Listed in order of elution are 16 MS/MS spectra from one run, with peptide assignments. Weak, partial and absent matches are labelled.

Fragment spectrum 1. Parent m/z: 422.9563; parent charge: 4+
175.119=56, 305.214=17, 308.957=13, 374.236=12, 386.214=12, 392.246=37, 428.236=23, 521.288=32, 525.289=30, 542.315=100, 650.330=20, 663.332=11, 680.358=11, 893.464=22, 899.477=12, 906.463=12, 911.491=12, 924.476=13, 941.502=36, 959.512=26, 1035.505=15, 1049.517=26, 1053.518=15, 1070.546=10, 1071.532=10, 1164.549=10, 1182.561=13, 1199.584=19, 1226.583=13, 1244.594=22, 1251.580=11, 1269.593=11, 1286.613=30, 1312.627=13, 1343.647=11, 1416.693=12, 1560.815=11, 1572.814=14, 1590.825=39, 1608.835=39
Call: [TMTpro]-SEESRSS[Phospho]PNRR (85%) / [TMTpro]-SEESRS[Phospho]SPNRR (10%)
Localization is not certain.
Chemical formula: C57[13C]7H111N22[15N]2O27P; Calculated monoisotopic mass: 1687.7964 Da; Error: -0.2 ppm; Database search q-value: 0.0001
Interpreted peaks, assuming the first: 175.119 [y1+], 542.315 [y4+], 392.246 [b1+], 521.288 [b2+], 650.330 [b3+], 893.464 [b5+], 428.236 [y3-NH3+], 525.289 [y4-NH3+], 941.502 [y8-H3PO4+], 1070.546 [y9-H3PO4+], 1199.584 [y10-H3PO4+], 1049.517 [b7-H3PO4+], 305.214 [cleaved tag]

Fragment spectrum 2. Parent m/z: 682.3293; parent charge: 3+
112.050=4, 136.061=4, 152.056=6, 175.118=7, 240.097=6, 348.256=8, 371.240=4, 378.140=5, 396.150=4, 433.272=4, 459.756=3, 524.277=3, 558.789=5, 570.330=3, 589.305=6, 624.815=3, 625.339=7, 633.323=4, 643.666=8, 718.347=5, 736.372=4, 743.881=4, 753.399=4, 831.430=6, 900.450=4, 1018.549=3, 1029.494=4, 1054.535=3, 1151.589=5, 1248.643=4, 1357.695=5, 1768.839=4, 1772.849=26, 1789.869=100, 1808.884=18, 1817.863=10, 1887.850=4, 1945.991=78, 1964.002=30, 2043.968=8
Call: [TMTpro]-QNQSRES[Phospho]LEQAQSR (90%)
Chemical formula: C72[13C]7H135N26[15N]2O33P; Calculated monoisotopic mass: 2043.9660 Da; Error: +0.1 ppm; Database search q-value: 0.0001
Interpreted peaks: 175.118 [y1+], 589.305 [y5+], 718.347 [y6+], 831.430 [y7+], 433.272 [b1+], 459.756 [b5++], 524.277 [b6++], 900.450 [y8-H3PO4+], 1029.494 [y9-H3PO4+], 558.789 [b7-H3PO4++], 743.881 [b10-H3PO4++]

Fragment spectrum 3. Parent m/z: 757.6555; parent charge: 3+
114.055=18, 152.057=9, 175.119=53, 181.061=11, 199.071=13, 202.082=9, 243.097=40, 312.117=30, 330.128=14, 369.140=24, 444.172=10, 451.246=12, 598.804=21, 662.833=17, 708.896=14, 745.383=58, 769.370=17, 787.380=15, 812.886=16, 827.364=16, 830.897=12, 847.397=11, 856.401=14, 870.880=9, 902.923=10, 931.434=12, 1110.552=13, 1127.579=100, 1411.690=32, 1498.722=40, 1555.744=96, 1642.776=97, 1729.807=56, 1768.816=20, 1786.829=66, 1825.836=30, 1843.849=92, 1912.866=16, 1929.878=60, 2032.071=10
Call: [Acetyl]-AESGGSSGSSQS[Phospho]PERPSSLADR (99%)
Chemical formula: C85H140N29O42P; Calculated monoisotopic mass: 2269.9448 Da; Error: -0.1 ppm; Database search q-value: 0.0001
Interpreted peaks: 175.119 [y1+], 745.383 [y7+], 451.246 [y8++], 1127.579 [y10+], 827.364 [y15++], 870.880 [y16++], 114.055 [b1+], 243.097 [b2+], 330.128 [b3+], 444.172 [b5+], 1110.552 [y10-NH3+], 598.804 [y11-H3PO4++], 662.833 [y12-H3PO4++], 1411.690 [y13-H3PO4+], 1498.722 [y14-H3PO4+], 1555.744 [y15-H3PO4+], 1642.776 [y16-H3PO4+], 1729.807 [y17-H3PO4+], 1786.829 [y18-H3PO4+], 1843.849 [y19-H3PO4+], 312.117 [b3-H2O+], 369.140 [b4-H2O+], 202.082 [int. SGG]

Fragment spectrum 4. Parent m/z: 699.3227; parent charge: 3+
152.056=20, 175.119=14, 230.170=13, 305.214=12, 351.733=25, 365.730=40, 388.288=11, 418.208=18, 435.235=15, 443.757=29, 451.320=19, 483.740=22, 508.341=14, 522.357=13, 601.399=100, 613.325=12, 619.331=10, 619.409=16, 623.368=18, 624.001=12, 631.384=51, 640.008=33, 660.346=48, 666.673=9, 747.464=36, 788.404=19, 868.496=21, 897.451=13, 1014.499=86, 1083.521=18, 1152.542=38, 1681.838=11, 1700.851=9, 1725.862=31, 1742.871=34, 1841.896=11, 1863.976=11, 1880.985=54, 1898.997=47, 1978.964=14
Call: [TMTpro]-RTS[Phospho]VSS[Phospho]PEQPQPYR (65%) / [TMTpro]-RT[Phospho]SVSS[Phospho]PEQPQPYR (20%) / [TMTpro]-RTS[Phospho]VS[Phospho]SPEQPQPYR (10%)
Localization is not certain.
Interpreted peaks, assuming the first: 175.119 [y1+], 435.235 [y3+], 660.346 [y5+], 788.404 [y6+], 1014.499 [y8+], 418.208 [y3-NH3+], 1083.521 [y9-H3PO4+], 631.384 [b3-H3PO4+], 365.730 [b4-H3PO4++], 897.451 [b5-H2O+], 305.214 [cleaved tag]

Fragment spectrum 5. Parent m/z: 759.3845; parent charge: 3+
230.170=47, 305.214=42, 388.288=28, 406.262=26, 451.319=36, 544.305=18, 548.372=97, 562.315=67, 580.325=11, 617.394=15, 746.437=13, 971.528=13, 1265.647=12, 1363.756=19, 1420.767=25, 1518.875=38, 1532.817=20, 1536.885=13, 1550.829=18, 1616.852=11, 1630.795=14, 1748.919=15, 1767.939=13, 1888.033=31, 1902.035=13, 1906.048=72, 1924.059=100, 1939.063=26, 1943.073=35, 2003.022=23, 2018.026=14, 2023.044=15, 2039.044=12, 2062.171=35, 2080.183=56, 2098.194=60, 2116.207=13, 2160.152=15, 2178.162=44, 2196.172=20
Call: [TMTpro]-TSS[Phospho]PNK[TMTpro]EES[Phospho]PK[TMTpro] (90%) / [TMTpro]-TS[Phospho]SPNK[TMTpro]EES[Phospho]PK[TMTpro] (10%)
Localization is not certain.
Chemical formula: C73[13C]21H159N17[15N]6O36P2; Calculated monoisotopic mass: 2275.1320 Da; Error: -0.1 ppm
Interpreted peaks, assuming the first: 451.319 [y1+], 548.372 [y2+], 1616.852 [y8+], 406.262 [b1+], 617.394 [y3-H3PO4+], 746.437 [y4-H3PO4+], 1518.875 [y8-H3PO4+], 562.315 [b3-H3PO4+], 1630.795 [b9-H3PO4+], 305.214 [cleaved tag]

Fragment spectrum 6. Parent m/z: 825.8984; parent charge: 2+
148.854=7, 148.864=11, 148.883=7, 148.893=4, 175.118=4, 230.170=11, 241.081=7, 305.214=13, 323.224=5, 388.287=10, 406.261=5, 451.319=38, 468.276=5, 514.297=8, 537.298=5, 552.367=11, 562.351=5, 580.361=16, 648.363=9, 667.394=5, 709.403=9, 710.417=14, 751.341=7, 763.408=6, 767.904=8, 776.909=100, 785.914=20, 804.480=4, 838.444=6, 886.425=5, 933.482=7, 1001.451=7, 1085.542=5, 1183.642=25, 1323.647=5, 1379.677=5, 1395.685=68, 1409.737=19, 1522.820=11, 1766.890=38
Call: [TMTpro]-YS[Phospho]FSDDTK[TMTpro] (65%) / [TMTpro]-YSFS[Phospho]DDTK[TMTpro] (30%)
Localization is not certain.
Interpreted peaks, assuming the first: 451.319 [y1+], 552.367 [y2+], 667.394 [y3+], 468.276 [b1+], 1085.542 [y7-H3PO4+], 537.298 [b2-H3PO4+], 886.425 [b5-H3PO4+], 1001.451 [b6-H3PO4+], 776.909 [precursor-H3PO4++], 305.214 [cleaved tag]

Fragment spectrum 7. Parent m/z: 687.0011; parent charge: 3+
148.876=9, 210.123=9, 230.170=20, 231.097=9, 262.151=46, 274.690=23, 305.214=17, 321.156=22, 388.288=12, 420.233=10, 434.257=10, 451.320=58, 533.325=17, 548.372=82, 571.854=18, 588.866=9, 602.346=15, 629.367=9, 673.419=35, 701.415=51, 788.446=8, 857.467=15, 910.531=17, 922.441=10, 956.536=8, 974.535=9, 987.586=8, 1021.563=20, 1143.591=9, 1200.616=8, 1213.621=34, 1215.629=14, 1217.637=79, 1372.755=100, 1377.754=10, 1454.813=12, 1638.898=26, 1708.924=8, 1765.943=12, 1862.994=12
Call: [TMTpro]-EVS[Phospho]VSSVT[Phospho]EEPK[TMTpro] (50%) / [TMTpro]-EVS[Phospho]VSS[Phospho]VTEEPK[TMTpro] (15%) / [TMTpro]-EVS[Phospho]VS[Phospho]SVTEEPK[TMTpro] (10%) / [TMTpro]-EVSVSS[Phospho]VT[Phospho]EEPK[TMTpro] (10%)
Localization is not certain.
Interpreted peaks, assuming the first: 451.320 [y1+], 548.372 [y2+], 274.690 [y2++], 434.257 [b1+], 533.325 [b2+], 602.346 [b3-H3PO4+], 701.415 [b4-H3PO4+], 788.446 [b5-H3PO4+], 305.214 [cleaved tag]

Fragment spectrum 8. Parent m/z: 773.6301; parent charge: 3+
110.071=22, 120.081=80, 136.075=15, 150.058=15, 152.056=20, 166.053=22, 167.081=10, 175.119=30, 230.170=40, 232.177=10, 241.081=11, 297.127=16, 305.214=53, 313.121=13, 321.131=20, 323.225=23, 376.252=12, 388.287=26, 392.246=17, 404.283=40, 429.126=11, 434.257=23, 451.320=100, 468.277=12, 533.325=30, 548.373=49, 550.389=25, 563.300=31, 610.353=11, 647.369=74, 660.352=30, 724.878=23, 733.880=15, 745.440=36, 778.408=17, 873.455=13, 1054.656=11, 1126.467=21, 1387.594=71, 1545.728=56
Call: [TMTpro]-VENMSS[Phospho]NQDGNDSDEFM[Oxidation] (70%) / [TMTpro]-VENM[Oxidation]S[Phospho]SNQDGNDSDEFM (5%) / [TMTpro]-VENM[Oxidation]SSNQDGNDS[Phospho]DEFM (5%) / [TMTpro]-VENM[Oxidation]SS[Phospho]NQDGNDSDEFM (5%)
Localization is not certain.
Interpreted peaks, assuming the first: 166.053 [y1+], 313.121 [y2+], 404.283 [b1+], 533.325 [b2+], 647.369 [b3+], 778.408 [b4+], 120.081 [immonium F], 305.214 [cleaved tag]

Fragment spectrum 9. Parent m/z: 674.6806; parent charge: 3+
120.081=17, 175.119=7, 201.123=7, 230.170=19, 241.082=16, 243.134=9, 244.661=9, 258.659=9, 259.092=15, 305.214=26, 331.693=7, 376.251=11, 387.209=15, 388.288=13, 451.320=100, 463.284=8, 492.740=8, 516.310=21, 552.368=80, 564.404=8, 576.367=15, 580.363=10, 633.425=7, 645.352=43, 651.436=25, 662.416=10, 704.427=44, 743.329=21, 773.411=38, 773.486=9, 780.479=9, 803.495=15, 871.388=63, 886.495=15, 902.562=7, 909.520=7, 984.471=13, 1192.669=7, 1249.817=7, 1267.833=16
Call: [TMTpro]-AS[Phospho]AEQIEEEVTK[TMTpro] (99%)
Chemical formula: C71[13C]14H143N16[15N]4O33P; Calculated monoisotopic mass: 2021.0215 Da; Error: -0.8 ppm; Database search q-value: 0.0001
Interpreted peaks: 451.320 [y1+], 552.368 [y2+], 651.436 [y3+], 780.479 [y4+], 909.520 [y5+], 376.251 [b1+], 743.329 [b4+], 871.388 [b5+], 984.471 [b6+], 633.425 [y3-H2O+], 516.310 [b3-H3PO4+], 645.352 [b4-H3PO4+], 773.411 [b5-H3PO4+], 886.495 [b6-H3PO4+], 201.123 [int. VT], 241.082 [int. EE-H2O], 243.134 [int. IE], 259.092 [int. EE], 305.214 [cleaved tag]

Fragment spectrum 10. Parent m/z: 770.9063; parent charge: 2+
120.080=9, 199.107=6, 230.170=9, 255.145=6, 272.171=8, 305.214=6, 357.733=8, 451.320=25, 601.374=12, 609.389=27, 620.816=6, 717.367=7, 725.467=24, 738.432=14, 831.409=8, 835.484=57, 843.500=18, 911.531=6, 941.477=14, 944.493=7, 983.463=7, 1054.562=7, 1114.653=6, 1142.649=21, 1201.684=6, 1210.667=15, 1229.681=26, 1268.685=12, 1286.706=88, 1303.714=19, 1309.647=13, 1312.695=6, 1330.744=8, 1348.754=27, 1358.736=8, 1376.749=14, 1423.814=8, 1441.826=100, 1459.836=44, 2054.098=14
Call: [TMTpro]-S[Phospho]ASADNLILPR (50%) / [TMTpro]-SAS[Phospho]ADNLILPR (40%)
Localization is not certain.
Interpreted peaks, assuming the first: 272.171 [y2+], 725.467 [y6+], 911.531 [y8+], 255.145 [y2-NH3+], 305.214 [cleaved tag]

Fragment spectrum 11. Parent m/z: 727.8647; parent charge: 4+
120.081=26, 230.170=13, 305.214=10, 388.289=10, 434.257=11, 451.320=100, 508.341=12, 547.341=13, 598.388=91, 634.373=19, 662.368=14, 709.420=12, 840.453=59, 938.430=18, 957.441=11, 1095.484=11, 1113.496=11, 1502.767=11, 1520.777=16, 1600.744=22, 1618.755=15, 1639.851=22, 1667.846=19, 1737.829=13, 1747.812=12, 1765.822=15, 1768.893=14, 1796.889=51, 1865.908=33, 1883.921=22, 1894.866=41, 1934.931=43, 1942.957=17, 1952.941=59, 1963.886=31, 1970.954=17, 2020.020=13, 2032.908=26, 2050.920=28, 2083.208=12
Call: [TMTpro]-ELSHS[Phospho]PPRENSFESSLEFK[TMTpro] (95%)
Chemical formula: C113[13C]14H197N28[15N]4O43P; Calculated monoisotopic mass: 2907.4301 Da; Error: -0.1 ppm
Interpreted peaks: 451.320 [y1+], 598.388 [y2+], 434.257 [b1+], 547.341 [b2+], 634.373 [b3+], 938.430 [b5+], 1618.755 [b11+], 1765.822 [b12+], 1894.866 [b13+], 709.420 [y3-H2O+], 840.453 [b5-H3PO4+], 1520.777 [b11-H3PO4+], 1600.744 [b11-H2O+], 1667.846 [b12-H3PO4+], 1747.812 [b12-H2O+], 1796.889 [b13-H3PO4+], 1883.921 [b14-H3PO4+], 1963.886 [b14-H2O+], 1970.954 [b15-H3PO4+], 2050.920 [b15-H2O+], 1737.829 [a12+], 120.081 [immonium F], 305.214 [cleaved tag]

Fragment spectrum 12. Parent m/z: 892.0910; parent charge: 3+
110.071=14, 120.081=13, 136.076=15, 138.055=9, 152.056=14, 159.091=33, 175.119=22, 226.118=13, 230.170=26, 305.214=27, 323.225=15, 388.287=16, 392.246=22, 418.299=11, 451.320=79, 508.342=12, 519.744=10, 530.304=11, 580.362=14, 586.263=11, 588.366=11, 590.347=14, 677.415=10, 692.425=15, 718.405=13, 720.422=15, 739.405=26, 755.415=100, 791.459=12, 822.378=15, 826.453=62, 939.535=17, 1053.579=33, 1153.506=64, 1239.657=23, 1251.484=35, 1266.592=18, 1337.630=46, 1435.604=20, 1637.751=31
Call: [TMTpro]-RYDS[Phospho]DDDLAWNIAPQGLQGR (99%)
Chemical formula: C106[13C]7H174N31[15N]2O40P; Calculated monoisotopic mass: 2673.2509 Da; Error: +0.1 ppm; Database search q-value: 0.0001
Interpreted peaks: 175.119 [y1+], 530.304 [y5+], 755.415 [y7+], 826.453 [y8+], 939.535 [y9+], 1053.579 [y10+], 1239.657 [y11+], 739.405 [b3+], 1251.484 [b7+], 1435.604 [b9+], 519.744 [b6-H3PO4++], 1153.506 [b7-H3PO4+], 1266.592 [b8-H3PO4+], 1337.630 [b9-H3PO4+], 1637.751 [b11-H3PO4+], 226.118 [int. PQ], 136.076 [immonium Y], 159.091 [immonium W], 305.214 [cleaved tag]

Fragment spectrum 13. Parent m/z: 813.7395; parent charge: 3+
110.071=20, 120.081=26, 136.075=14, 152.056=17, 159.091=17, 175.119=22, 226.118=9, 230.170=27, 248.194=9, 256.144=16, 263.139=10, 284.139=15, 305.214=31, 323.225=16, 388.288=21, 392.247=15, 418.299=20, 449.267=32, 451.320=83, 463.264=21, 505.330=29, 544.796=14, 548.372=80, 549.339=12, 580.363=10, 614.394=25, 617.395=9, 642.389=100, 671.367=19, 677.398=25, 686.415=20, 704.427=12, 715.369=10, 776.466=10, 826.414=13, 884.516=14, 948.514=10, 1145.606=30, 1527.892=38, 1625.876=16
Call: [TMTpro]-SLHPWYGIT[Phospho]PTSS[Phospho]PK[TMTpro] (98%)
Chemical formula: C94[13C]14H167N21[15N]4O34P2; Calculated monoisotopic mass: 2438.1934 Da; Error: +1.4 ppm; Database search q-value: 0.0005
Interpreted peaks: 451.320 [y1+], 548.372 [y2+], 715.369 [y3+], 392.247 [b1+], 505.330 [b2+], 642.389 [b3+], 463.264 [b5++], 544.796 [b6++], 1145.606 [b7+], 617.395 [y3-H3PO4+], 704.427 [y4-H3PO4+], 671.367 [b9-H3PO4++], 614.394 [a3+], 256.144 [int. PW-CO], 284.139 [int. PW], 110.071 [immonium H], 136.075 [immonium Y], 159.091 [immonium W], 305.214 [cleaved tag]

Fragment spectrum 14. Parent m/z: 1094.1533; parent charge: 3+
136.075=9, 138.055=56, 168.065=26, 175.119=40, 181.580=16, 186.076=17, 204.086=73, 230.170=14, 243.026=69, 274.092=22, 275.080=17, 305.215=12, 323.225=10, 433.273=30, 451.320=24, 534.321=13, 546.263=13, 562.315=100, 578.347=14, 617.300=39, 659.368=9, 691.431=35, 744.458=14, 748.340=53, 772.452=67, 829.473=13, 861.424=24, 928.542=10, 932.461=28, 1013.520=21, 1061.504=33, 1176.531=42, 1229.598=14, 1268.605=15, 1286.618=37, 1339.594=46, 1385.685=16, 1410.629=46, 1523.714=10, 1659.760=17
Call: [TMTpro]-QEPLGS[Phospho]DSEGVNC[Carbamidomethyl]LAYDEAIMAQQDR (70%) / [TMTpro]-QEPLGSDS[Phospho]EGVNC[Carbamidomethyl]LAYDEAIMAQQDR (25%)
Localization is not certain.
Interpreted peaks, assuming the first: 175.119 [y1+], 546.263 [y4+], 617.300 [y5+], 748.340 [y6+], 861.424 [y7+], 932.461 [y8+], 1061.504 [y9+], 1176.531 [y10+], 1339.594 [y11+], 1410.629 [y12+], 1523.714 [y13+], 433.273 [b1+], 562.315 [b2+], 659.368 [b3+], 772.452 [b4+], 829.473 [b5+], 1013.520 [b7-H3PO4+], 1229.598 [b9-H3PO4+], 1286.618 [b10-H3PO4+], 1385.685 [b11-H3PO4+], 1659.760 [b13-H3PO4+], 534.321 [a2+], 744.458 [a4+], 275.080 [int. NC[Carbamidomethyl]], 136.075 [immonium Y], 305.215 [cleaved tag]

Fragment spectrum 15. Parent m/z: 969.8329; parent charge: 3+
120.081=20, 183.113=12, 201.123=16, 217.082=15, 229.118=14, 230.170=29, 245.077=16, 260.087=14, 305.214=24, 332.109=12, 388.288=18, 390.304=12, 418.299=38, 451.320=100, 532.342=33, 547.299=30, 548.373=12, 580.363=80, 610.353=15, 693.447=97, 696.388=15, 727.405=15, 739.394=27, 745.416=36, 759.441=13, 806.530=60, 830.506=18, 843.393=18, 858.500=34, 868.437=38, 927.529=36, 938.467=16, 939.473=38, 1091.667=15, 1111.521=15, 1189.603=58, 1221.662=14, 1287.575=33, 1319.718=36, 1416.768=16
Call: [TMTpro]-LNS[Phospho]GSLSEDLGSAGGSGDIILEK[TMTpro] (70%) / [TMTpro]-LNSGS[Phospho]LSEDLGSAGGSGDIILEK[TMTpro] (15%)
Localization is not certain.
Interpreted peaks, assuming the first: 451.320 [y1+], 580.363 [y2+], 693.447 [y3+], 806.530 [y4+], 1091.667 [y7+], 418.299 [b1+], 532.342 [b2+], 843.393 [b5+], 1287.575 [b9+], 745.416 [b5-H3PO4+], 858.500 [b6-H3PO4+], 938.467 [b6-H2O+], 1189.603 [b9-H3PO4+], 390.304 [a1+], 183.113 [int. SL-H2O], 201.123 [int. SL], 217.082 [int. SE], 229.118 [int. DL], 245.077 [int. ED], 260.087 [int. SGD], 332.109 [int. SED], 305.214 [cleaved tag]

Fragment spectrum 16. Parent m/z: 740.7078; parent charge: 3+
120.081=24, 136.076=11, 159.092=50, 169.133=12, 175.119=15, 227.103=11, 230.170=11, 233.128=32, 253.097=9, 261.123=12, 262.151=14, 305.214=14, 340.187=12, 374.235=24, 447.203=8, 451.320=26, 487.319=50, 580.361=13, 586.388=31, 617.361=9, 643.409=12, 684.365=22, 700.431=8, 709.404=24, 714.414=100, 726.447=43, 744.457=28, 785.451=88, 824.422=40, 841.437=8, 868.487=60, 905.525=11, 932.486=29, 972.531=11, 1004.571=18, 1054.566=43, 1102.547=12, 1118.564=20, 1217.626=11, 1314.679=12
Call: [TMTpro]-S[Phospho]LVGTPYWM[Oxidation]APELISR (99%)
Chemical formula: C92[13C]7H156N21[15N]2O30PS; Calculated monoisotopic mass: 2219.1022 Da; Error: -0.3 ppm
Interpreted peaks: 175.119 [y1+], 262.151 [y2+], 617.361 [y5+], 714.414 [y6+], 785.451 [y7+], 932.486 [y8+], 1118.564 [y9+], 684.365 [b3+], 1102.547 [b7+], 868.487 [y8-CH4SO+], 1054.566 [y9-CH4SO+], 1217.626 [y10-CH4SO+], 1314.679 [y11-CH4SO+], 487.319 [b2-H3PO4+], 586.388 [b3-H3PO4+], 643.409 [b4-H3PO4+], 744.457 [b5-H3PO4+], 824.422 [b5-H2O+], 1004.571 [b7-H3PO4+], 227.103 [int. PE], 233.128 [int. PY-CO], 261.123 [int. PY], 340.187 [int. PEL], 447.203 [int. PYW], 136.076 [immonium Y], 159.092 [immonium W], 305.214 [cleaved tag]

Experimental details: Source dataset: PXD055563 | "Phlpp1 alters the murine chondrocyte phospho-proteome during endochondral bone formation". Organism(s): Mus musculus. The sample: material: chondrocytes; extract: phosphopeptide enriched (Fe-NTA); fraction: 05. Protease for the digest: trypsin. What were the spectra measured on? Orbitrap Fusion Lumos.